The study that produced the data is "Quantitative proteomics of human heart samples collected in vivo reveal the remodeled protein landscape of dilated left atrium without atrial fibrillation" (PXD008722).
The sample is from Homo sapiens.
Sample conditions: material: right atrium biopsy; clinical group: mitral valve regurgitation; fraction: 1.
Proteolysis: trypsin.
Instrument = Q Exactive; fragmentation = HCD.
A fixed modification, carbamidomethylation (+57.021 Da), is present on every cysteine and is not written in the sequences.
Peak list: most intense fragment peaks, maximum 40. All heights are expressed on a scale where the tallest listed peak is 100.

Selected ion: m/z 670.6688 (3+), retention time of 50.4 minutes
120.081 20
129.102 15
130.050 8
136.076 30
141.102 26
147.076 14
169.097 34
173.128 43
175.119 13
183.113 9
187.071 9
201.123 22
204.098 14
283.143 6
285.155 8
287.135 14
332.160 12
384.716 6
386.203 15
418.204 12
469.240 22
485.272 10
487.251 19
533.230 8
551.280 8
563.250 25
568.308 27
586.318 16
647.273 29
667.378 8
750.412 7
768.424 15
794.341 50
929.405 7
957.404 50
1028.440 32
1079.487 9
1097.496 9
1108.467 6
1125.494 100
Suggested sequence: TVTNAVVTVPAYFNDS(fo)QR (very likely)
Mods: formylation on S16 | Monoisotopic mass: 2008.9854 Da | Precursor mass error: -0.4 ppm | Explained intensity: 84% | Bonds covered: 11 of 17 | Protein match: Heat shock cognate 71 kDa protein (HSPA8, P11142) | Taxon: Homo sapiens | Neutral mass: 2008.985 Da | Order taken from the database: T1-V2, T3-A5, V7-V9, S16-Q17
Annotation:
175.119,y1
418.204,y3
533.230,y4
647.273,y5
794.341,y6
957.404,y7
1028.440,y8
1125.494,y9
563.250,y9^2+
201.123,b2
487.251,b5
586.318,b6
1108.467,y9-NH3
183.113,b2-H2O
469.240,b5-H2O
568.308,b6-H2O
667.378,b7-H2O
768.424,b8-H2O
173.128,a2
141.102,PA-CO internal
169.097,PA internal
285.155,NAV internal
287.135,TNA internal
332.160,PAY internal
386.203,VTNA internal
120.081,imm. F
136.076,imm. Y